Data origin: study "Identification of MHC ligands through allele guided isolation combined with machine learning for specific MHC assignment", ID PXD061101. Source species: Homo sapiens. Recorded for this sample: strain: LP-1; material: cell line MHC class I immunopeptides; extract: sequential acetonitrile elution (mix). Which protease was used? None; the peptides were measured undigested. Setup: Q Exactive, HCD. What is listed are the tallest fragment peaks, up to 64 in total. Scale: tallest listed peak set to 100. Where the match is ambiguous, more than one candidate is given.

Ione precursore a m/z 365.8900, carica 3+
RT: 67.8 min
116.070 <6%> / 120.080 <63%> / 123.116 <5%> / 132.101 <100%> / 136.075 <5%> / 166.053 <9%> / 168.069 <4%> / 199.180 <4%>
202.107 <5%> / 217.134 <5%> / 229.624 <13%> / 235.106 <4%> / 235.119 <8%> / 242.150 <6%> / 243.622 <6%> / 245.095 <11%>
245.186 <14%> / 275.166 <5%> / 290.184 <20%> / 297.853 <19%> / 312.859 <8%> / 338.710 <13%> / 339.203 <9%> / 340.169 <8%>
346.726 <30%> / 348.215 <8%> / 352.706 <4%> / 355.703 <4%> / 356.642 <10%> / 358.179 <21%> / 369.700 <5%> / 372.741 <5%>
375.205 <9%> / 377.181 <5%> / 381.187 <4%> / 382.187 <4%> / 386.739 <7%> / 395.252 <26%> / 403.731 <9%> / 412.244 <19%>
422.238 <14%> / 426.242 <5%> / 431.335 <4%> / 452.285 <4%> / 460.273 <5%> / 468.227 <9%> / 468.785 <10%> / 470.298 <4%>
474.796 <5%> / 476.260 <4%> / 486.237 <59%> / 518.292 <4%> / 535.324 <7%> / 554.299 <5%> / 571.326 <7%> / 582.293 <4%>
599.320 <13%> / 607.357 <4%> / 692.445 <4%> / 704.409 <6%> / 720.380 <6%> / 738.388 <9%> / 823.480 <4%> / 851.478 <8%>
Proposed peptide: FPHDKLLLL 99%
Modified residues: none | Formula: C54H86N12O12 | Monoisotopic mass: 1094.6488 Da | Matched intensity: 33% | Bonds covered: 5 of 8 | Protein: Pre-rRNA-processing protein TSR1 homolog (TSR1, Q2NL82) | Protein positions: 215-223
Annotation: 132.101: y1; 120.080: immonium F; 245.186: y2; 738.388: b6; 851.478: b7; 704.409: int(PHDKLL); 720.380: b6-H2O; 369.700: b6++; 474.796: y8++; 426.242: b7++; 217.134: a2; 382.187: b3; 381.187: int(HDK); 470.298: int(DKLL); 823.480: a7